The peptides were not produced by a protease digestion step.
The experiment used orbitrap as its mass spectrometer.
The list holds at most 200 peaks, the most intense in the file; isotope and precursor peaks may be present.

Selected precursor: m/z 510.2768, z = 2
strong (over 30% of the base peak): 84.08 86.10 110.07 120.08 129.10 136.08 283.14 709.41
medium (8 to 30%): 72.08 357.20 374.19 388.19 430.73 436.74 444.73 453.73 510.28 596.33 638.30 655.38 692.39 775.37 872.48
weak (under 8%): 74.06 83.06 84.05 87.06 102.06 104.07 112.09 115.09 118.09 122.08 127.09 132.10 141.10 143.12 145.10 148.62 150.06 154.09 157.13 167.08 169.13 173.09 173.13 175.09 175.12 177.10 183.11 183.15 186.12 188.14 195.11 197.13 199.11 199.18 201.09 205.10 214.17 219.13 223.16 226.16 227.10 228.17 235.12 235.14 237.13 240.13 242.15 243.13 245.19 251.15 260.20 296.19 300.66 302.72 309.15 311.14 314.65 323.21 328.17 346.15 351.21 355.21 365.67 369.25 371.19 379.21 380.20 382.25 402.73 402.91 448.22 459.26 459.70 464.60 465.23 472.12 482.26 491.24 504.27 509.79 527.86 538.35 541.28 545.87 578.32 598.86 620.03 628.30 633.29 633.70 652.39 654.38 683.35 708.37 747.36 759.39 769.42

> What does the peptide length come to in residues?
A total of 8 residues.

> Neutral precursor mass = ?
Computed: 1018.539 Da. Method: (m/z − 1.00728) × 2.

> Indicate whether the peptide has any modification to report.
No reportable modification.

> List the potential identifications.
#1 FYGNRHLI (prob. 99%)

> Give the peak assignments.
y(1) = 132.10 | y(2) = 245.19 | y(3) = 382.25 | y(4) = 538.35 | y(5) = 652.39 | y(6) = 709.41 | y(6)(2+) = 355.21 | y(7) = 872.48 | y(7)(2+) = 436.74 | b(2) = 311.14 | b(5) = 638.30 | b(6) = 775.37 | b(6)(2+) = 388.19 | b(7)(2+) = 444.73 | y(6)-17 = 692.39 | a(2) = 283.14 | internal HL-28 = 223.16 | internal HL = 251.15 | internal GNR = 328.17 | internal GNRH = 465.23 | internal YGNR = 491.24 | imm(L/I) = 86.10 | imm(N) = 87.06 | imm(H) = 110.07 | imm(R-17) = 112.09 | imm(F) = 120.08 | imm(Y) = 136.08

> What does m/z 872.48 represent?
m/z 872.48, ion y(7), the last 7 residues (YGNRHLI), charge 1+.